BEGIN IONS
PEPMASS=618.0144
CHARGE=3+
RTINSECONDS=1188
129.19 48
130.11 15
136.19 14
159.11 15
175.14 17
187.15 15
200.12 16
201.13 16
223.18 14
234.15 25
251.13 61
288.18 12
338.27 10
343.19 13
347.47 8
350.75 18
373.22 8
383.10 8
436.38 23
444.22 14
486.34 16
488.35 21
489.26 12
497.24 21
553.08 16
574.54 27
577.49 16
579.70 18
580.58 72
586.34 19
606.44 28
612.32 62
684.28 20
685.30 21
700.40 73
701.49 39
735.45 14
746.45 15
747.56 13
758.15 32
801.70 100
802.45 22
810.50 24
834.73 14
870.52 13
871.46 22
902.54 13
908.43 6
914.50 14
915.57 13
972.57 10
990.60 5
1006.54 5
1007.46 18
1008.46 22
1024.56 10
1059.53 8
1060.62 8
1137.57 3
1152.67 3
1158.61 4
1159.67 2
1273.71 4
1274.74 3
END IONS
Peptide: LHSLKDVSGSKPDLSLR
Estimated confidence: 99%
Could also be: none
Mods: none
Elemental formula: C80H138N24O26
Calculated monoisotopic mass: 1851.0214 Da
Precursor error: -0.0 ppm
Share of listed intensity explained: 42%
Cleavages seen: 11 of 16
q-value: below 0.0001
From protein: Glutaminyl-peptide cyclotransferase (Qpct, Q9CYK2)
Position in protein: 179-195
Organism: Mus musculus
Measured neutral mass: 1851.021 Da
Residues whose order the peaks leave open: L1-H2, L4-K5, G9-S10, P12-D13, L14-S15
Peak labels: 175.14 -> y1+, 288.18 -> y2+, 488.35 -> y4+, 700.40 -> y6+, 350.75 -> y6++, 972.57 -> y9+, 1059.53 -> y10+, 1158.61 -> y11+, 579.70 -> y11++, 1273.71 -> y12+, 758.15 -> y14++, 801.70 -> y15++, 251.13 -> b2+, 338.27 -> b3+, 1024.56 -> b10+, 1152.67 -> b11+, 586.34 -> y5-NH3+, 810.50 -> y7-H2O+, 1006.54 -> b10-H2O+, 223.18 -> a2+, 612.32 -> prec-H2O+++, 1159.67 -> y11+ 13C, 1274.74 -> y12+ 13C

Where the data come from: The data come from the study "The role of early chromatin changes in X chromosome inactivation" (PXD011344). The sample is from Mus musculus. Sample details: strain: TX1072 female embryonic stem cell line or derived clone; material: embryonic stem cell nuclear extract; extract: anti-FLAG immunoprecipitation, on-bead digest. Cleavage enzyme: trypsin. Which instrument and fragmentation? Orbitrap Fusion and HCD. Fragment masses are of low resolution, good to about 0.5 m/z.